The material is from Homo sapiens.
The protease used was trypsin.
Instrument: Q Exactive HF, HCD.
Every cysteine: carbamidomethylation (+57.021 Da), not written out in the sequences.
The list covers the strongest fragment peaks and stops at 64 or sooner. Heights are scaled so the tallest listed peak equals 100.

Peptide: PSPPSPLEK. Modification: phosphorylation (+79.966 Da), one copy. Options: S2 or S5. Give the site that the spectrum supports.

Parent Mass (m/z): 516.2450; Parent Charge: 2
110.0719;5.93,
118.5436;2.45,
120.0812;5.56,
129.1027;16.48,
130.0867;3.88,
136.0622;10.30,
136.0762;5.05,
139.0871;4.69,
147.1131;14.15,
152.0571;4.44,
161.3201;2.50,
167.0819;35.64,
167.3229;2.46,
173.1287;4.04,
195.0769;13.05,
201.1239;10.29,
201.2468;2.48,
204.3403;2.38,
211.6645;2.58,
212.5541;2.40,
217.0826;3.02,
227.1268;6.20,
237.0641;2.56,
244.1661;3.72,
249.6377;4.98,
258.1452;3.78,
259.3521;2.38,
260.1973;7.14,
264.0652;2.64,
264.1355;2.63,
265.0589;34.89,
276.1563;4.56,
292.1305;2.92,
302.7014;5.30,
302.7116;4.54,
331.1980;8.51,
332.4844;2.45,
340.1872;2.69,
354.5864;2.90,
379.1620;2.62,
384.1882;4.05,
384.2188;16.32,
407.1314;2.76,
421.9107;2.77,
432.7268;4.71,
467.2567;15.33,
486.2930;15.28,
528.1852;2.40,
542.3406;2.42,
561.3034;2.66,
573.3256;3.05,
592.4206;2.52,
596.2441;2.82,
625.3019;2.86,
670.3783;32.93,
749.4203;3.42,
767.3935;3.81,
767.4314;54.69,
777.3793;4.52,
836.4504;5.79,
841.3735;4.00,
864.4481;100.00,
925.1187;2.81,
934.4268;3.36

The modification is on S2: PS[+79.9663]PPSPLEK. The ions b2 at 265.0589, y6 at 670.3783 and y7 at 767.4314 fit S2 and not S5.

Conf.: 99%
Peak assignments:
| m/z | ion |
|---|---|
| 129.1027 | y1-18 |
| 130.0867 | y1-17 |
| 147.1131 | y1 |
| 167.0819 | b2-98 |
| 237.0641 | a2 |
| 258.1452 | y2-18 |
| 264.1355 | b3-98 |
| 265.0589 | b2 |
| 276.1563 | y2 |
| 340.1872 | int(PLE) |
| 384.2188 | y7^2 |
| 467.2567 | prec-98^2 |
| 486.2930 | y4 |
| 528.1852 | b5-18 |
| 573.3256 | y5 |
| 670.3783 | y6 |
| 749.4203 | y7-18 |
| 767.4314 | y7 |
| 836.4504 | y8-98 |
| 934.4268 | y8 |